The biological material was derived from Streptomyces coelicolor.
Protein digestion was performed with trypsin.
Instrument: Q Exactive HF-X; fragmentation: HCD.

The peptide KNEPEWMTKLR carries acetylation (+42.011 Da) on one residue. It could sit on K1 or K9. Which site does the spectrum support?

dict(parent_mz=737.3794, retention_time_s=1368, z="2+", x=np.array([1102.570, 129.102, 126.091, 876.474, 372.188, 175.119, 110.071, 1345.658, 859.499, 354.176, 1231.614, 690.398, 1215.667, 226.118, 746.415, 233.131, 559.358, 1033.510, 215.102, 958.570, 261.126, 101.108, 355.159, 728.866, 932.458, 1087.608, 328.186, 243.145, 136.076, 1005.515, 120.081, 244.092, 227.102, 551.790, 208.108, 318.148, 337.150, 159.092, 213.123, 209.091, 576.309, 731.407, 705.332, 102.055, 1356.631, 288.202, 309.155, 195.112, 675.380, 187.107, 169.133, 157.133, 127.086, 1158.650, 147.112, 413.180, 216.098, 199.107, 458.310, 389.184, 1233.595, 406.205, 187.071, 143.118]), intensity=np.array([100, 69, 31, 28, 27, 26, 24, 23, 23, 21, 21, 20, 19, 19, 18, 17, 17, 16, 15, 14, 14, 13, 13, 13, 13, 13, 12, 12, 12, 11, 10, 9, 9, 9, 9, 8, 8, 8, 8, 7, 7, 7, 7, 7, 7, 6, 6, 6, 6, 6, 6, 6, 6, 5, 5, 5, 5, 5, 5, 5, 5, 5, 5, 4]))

K9 bears the modification, and the peptide is KNEPEWMTK[+42.0106]LR. Localization to K9 is in line with b3 at 372.188, y6 at 876.474 and y8 at 1102.570; localization to K1 is not.

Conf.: high
Fragment ions:
mz,ion
101.108,a1
102.055,Imm-E
126.091,Imm-K(ac)-NH3
143.118,Imm-K(ac)
159.092,Imm-W
175.119,y1
199.107,internal EP-CO
209.091,internal EP-H2O
216.098,internal NE-CO
226.118,b2-NH3
227.102,internal EP
243.145,b2
244.092,internal NE
288.202,y2
354.176,b3-H2O
355.159,b3-NH3
372.188,b3
413.180,internal PEW
458.310,y3
551.790,y8²⁺
559.358,y4
690.398,y5
728.866,precursor-NH3²⁺
876.474,y6
1005.515,y7
1102.570,y8
1231.614,y9
1345.658,y10